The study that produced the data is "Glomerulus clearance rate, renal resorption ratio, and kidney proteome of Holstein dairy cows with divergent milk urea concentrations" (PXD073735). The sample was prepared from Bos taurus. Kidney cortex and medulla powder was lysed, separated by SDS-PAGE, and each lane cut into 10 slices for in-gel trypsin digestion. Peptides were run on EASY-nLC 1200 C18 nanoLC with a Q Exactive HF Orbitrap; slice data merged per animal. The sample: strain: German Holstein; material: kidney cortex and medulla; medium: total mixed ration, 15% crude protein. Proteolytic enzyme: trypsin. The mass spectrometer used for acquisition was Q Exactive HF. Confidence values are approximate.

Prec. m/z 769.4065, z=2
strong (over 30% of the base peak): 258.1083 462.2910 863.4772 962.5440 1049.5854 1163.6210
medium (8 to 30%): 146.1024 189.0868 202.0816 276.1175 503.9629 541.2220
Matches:
- TSSVNSVNTSVTTIK (almost certain)
Calculated mass: 1536.7995 Da
Precursor error: -0.7 ppm
Explained intensity: 87%
Backbone bonds with an ion: 7 of 14
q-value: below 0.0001
Source protein: Golgin subfamily A member 5 (GOLGA5, A5D7A5)
Species: Bos taurus
Measured neutral mass: 1536.798 Da
Residues whose order the peaks leave open: T1-S2, N8-V11, T12-K15
Peak identities: 258.11 is b3-H2O, 1163.62 is y11, 863.48 is y8, 462.29 is y4, 1049.59 is y10, 962.54 is y9, 276.12 is b3, 189.09 is b2, 202.08 is internal NS